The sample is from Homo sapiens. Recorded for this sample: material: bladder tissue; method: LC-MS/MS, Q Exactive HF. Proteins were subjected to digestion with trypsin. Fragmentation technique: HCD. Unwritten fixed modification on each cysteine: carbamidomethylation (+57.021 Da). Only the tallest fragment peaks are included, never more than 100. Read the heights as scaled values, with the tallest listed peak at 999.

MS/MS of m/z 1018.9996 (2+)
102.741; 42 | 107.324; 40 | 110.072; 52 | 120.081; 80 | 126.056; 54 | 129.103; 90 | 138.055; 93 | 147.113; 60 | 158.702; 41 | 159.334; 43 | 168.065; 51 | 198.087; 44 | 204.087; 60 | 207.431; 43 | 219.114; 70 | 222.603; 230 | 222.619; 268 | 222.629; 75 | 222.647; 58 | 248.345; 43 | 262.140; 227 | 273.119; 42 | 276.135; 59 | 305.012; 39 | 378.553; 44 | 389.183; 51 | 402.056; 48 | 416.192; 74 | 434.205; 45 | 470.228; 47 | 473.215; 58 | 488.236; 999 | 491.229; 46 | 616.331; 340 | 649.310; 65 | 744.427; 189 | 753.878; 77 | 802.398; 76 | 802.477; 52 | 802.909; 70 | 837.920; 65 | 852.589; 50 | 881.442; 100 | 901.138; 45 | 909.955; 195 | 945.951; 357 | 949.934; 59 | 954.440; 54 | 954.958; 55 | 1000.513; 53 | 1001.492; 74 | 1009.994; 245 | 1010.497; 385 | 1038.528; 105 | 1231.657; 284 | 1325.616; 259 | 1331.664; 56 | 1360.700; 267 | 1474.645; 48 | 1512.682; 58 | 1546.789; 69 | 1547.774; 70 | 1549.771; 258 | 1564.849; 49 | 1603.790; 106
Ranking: {"FAGSAGWEGTESLKKPEDK": "99%"}
Calculated mass: 2035.9851 Da | Precursor mass error: -0.2 ppm | Matched intensity: 64% | Protein's organism: Homo sapiens | Observed mass: 2035.985 Da
Ions assigned:
147.11,y1
262.14,y2
488.24,y4
616.33,y5
744.43,y6
1231.66,y11
1360.70,y12
1546.79,y13
1603.79,y14
802.40,y14²⁺
837.92,y15²⁺
881.44,y16²⁺
909.96,y17²⁺
219.11,b2
276.14,b3
434.21,b5
491.23,b6
1549.77,b15
945.95,b18²⁺
129.10,y1-H2O
470.23,y4-H2O
416.19,b5-H2O
473.22,b6-H2O
1009.99,parent-H2O²⁺
1010.50,parent-NH3²⁺
273.12,internal GSAG
120.08,imm F